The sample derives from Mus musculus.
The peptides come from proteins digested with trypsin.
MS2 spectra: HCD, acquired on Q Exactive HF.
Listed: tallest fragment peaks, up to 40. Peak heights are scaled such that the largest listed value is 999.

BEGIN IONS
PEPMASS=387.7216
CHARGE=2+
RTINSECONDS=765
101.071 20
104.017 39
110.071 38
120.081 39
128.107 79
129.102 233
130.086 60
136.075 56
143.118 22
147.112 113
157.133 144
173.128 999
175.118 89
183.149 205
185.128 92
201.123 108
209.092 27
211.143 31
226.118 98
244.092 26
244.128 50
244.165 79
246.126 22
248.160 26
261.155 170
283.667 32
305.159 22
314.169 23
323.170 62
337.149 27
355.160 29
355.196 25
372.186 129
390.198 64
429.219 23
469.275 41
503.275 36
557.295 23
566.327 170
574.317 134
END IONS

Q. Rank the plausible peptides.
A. SIAIENK
Confidence: 99%

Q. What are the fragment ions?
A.
129.102: y1-H2O
130.086: y1-NH3
147.112: y1
157.133: int. IA-CO
173.128: a2
185.128: int. IA
201.123: b2
244.092: int. EN
244.128: y2-NH3
244.165: a3
261.155: y2
314.169: int. AIE
372.186: y3-H2O
390.198: y3
557.295: y5-NH3
574.317: y5

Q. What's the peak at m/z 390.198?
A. m/z 390.198 is identified as y3, representing the last 3 residues (ENK), charge 1+.

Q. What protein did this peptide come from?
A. Zinc finger protein 281 (Znf281, Q99LI5), residues 407 to 413.

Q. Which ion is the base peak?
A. m/z 173.128 is identified as a2, representing the first 2 residues (SI), charge 1+, minus CO.

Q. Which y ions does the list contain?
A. y1, y2, y3 and y5.